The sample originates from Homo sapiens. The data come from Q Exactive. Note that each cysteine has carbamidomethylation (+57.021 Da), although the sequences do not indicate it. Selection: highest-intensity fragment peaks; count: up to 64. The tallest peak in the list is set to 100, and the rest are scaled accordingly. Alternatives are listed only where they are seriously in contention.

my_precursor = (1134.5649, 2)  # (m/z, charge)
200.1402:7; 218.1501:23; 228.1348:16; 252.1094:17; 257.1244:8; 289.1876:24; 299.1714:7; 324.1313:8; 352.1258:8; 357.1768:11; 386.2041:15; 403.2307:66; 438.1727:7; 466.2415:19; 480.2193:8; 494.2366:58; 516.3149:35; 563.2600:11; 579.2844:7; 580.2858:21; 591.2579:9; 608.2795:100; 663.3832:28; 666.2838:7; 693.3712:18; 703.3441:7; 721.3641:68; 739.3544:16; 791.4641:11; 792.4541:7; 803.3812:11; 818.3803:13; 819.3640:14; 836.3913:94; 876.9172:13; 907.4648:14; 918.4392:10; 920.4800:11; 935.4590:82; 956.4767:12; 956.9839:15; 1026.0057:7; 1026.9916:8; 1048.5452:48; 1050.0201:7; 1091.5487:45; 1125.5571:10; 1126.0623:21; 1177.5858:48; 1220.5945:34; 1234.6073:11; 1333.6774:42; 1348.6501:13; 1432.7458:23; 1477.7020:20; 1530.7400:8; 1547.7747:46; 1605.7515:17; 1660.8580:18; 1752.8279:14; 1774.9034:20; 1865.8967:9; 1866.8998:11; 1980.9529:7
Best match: (ac)-LGEHN(deam)IEVLEGNEQFINAAK (0.90)
Formula: C99H154N26O35 | Intensity explained: 65% | Observed mass: 2267.115 Da
Identified fragments: 218.1501 [y2+ +AK]; 289.1876 [y3+ +A]; 403.2307 [y4+ +N]; 516.3149 [y5+ +I]; 663.3832 [y6+ +F]; 791.4641 [y7+ +Q]; 920.4800 [y8+ +E]; 1091.5487 [y10+ +GN]; 1220.5945 [y11+ +E]; 1333.6774 [y12+ +L]; 1432.7458 [y13+ +V]; 836.3913 [b7+]; 935.4590 [b8+ +V]; 1048.5452 [b9+ +L]; 1177.5858 [b10+ +E]; 1234.6073 [b11+ +G]; 1348.6501 [b12+ +N]; 1477.7020 [b13+ +E]; 739.3544 [b13++]; 1605.7515 [b14+ +Q]; 803.3812 [b14++]; 1752.8279 [b15+ +F]; 876.9172 [b15++]; 1865.8967 [b16+ +I]; 1026.0057 [b18++ +NA]; 200.1402 [y2-H2O+]; 386.2041 [y4-NH3+]; 818.3803 [b7-H2O+]; 819.3640 [b7-NH3+]; 918.4392 [b8-NH3+]; 580.2858 [b10-H2O++]; 907.4648 [a8+]; 1125.5571 [parent-H2O++]; 1126.0623 [parent-NH3++]; 228.1348 [internal-IN]; 257.1244 [internal-NAA]; 299.1714 [internal-INA]; 324.1313 [internal-GEH]; 792.4541 [y7+ M+1]; 1866.8998 [b16+ M+1]